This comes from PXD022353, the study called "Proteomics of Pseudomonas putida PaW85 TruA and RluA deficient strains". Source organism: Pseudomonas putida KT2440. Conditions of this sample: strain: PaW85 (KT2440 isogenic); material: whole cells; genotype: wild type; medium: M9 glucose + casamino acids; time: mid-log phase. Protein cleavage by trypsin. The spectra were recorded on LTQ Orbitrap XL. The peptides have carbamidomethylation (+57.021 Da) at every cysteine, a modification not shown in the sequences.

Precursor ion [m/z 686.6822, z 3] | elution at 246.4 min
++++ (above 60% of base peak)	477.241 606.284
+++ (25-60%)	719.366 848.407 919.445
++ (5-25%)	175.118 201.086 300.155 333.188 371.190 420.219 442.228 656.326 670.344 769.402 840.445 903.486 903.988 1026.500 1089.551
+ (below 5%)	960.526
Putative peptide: AALDALDVAEGLAELEGSSAR
Chance of being right: 0.99
Could also be: none found
Modifications: none
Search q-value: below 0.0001
From protein: Ribonucleoside-diphosphate reductase subunit beta (nrdB, Q88NN0)
Residues: 60-80
Order taken from the database: A1-D4, L6-D7, S19-A20
What each peak is: 175.12 = y1+ | 201.09 = AE internal | 300.16 = ALD internal | 333.19 = y3+ | 371.19 = b4+ | 420.22 = y4+ | 442.23 = b5+ | 477.24 = y5+ | 606.28 = y6+ | 670.34 = b7+ | 719.37 = y7+ | 769.40 = b8+ | 840.45 = b9+ | 848.41 = y8+ | 919.45 = y9+ | 1026.50 = b11+ | 1089.55 = y11+